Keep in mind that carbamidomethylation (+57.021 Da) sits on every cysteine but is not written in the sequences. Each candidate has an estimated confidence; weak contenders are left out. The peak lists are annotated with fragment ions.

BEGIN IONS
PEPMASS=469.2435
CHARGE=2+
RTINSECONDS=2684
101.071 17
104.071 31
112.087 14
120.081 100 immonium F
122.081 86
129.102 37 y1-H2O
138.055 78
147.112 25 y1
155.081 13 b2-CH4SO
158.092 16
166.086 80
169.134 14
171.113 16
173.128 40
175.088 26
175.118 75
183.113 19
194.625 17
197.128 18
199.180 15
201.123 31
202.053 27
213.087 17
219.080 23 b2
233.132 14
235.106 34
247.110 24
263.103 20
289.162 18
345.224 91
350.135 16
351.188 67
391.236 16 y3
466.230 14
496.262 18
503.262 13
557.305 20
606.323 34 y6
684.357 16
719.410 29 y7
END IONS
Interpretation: AM[+15.9949]IGTGPFK, 98%
Mods: oxidation on M2; Molecular formula: C42H68N10O12S; Monoisotopic mass: 936.4739 Da; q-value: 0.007; Measured neutral mass: 936.472 Da; Residues whose order the peaks leave open: A1-M2, G4-G6, P7-F8

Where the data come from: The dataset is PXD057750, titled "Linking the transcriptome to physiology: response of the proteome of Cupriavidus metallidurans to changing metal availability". Organism of origin: Cupriavidus metallidurans CH34. Experimental condition: medium: Tris-buffered mineral salt medium with sodium gluconate. Proteins were proteolysed with trypsin. How were the spectra acquired? On Orbitrap Exploris 480, using HCD.